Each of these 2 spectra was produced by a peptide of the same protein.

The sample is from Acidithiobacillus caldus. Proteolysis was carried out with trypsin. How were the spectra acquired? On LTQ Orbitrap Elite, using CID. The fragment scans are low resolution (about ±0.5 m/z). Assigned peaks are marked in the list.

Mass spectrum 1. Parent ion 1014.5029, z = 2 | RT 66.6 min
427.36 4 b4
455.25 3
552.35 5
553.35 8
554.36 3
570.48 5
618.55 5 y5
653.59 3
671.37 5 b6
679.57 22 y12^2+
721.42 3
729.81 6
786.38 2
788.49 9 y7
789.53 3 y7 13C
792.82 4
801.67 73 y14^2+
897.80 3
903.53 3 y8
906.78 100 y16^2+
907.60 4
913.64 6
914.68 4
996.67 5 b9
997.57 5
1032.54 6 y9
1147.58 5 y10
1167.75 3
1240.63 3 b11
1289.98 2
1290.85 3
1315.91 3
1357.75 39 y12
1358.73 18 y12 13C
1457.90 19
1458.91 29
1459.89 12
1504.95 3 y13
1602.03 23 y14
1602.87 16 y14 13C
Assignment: SEPLPFPLDEDGISENLR - almost certain

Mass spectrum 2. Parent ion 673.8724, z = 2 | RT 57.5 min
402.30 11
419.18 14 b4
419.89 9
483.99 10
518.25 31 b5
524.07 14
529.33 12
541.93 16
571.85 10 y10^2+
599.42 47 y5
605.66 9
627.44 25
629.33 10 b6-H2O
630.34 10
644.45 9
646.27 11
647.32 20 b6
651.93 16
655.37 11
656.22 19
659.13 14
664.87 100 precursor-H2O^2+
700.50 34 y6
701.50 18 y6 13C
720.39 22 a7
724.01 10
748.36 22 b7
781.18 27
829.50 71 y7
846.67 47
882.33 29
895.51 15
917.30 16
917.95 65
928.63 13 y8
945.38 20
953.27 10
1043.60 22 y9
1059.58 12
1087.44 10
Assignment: GFVDVETPILTR - almost certain

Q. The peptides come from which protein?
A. Aspartate--tRNA(Asp/Asn) ligase (aspS, A0A1E7YMU7).

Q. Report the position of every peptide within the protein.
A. SEPLPFPLDEDGISENLR (105-122), GFVDVETPILTR (157-168).

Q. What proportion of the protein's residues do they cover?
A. Coverage 5% (30/596 residues).